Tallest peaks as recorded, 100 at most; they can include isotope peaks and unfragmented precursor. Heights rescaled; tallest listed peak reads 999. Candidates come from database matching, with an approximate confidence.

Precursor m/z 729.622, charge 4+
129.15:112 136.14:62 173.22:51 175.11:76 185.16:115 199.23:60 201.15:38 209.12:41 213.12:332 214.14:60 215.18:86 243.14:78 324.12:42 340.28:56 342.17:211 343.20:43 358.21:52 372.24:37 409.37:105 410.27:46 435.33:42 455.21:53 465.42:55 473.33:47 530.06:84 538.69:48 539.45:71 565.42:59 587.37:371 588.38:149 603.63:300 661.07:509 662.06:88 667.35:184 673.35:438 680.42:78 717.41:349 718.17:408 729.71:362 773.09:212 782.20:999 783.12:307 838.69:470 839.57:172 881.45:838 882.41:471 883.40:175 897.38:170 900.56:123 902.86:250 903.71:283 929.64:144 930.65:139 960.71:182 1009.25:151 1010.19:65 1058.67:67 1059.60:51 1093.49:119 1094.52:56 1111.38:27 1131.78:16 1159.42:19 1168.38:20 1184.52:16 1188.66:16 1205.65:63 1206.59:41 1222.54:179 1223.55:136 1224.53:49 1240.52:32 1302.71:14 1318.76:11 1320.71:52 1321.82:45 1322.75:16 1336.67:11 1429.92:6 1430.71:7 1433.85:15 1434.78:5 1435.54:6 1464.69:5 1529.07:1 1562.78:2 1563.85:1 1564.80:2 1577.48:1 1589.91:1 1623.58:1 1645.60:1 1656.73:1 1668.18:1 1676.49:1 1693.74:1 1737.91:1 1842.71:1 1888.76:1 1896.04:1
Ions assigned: y13 2+ 782.20, b8-H2O 881.45, y11 2+ 661.07, b8-H2O M+1 882.41, y14 2+ 838.69, y17 3+ 673.35, y5 587.37, y12 2+ 717.41, y10 2+ 603.63, y15 2+ 902.86, y17-H2O 3+ or y17-NH3 3+ 667.35, y16 2+ 960.71, b11-H2O 1222.54, y23 3+ 897.38, y17 2+ 1009.25, y5 M+1 588.38, y8 or b16 2+ 929.64, b10-H2O 1093.49, b4-H2O 409.37, y9 2+ 530.06, b6-H2O 680.42, y1 175.11, y9 1058.67, y10 1205.65, a2 199.23, b5-H2O 565.42, y8 2+ 465.42, y6 2+ 358.21, y11 1320.71, y9 M+1 1059.60, y4-NH3 473.33, y11 M+1 1321.82, b2-H2O 209.12, y10 M+1 1206.59, y3-NH3 372.24, b11 1240.52, b10 1111.38, y12 1433.85, y12 M+1 1434.78
Best candidate: EPSLRDSNPDEIEIDFETLKPTTLR 99%
PTMs: none
Molecular formula: C126H203N33O46
Matched intensity: 63%
Backbone bonds with an ion: 14 of 24
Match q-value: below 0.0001
Protein: Bromodomain-containing protein 3 (Brd3, Q8K2F0)
Protein's organism: Mus musculus

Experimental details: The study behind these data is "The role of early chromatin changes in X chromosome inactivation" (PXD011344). Sample: Mus musculus. Sample details: strain: TX1072 female embryonic stem cell line or derived clone; material: embryonic stem cell nuclear extract; extract: anti-FLAG immunoprecipitation, on-bead digest. The proteins were cleaved with trypsin. Which instrument and fragmentation? Orbitrap Fusion and HCD. Fragment masses are of low resolution, good to about 0.5 m/z.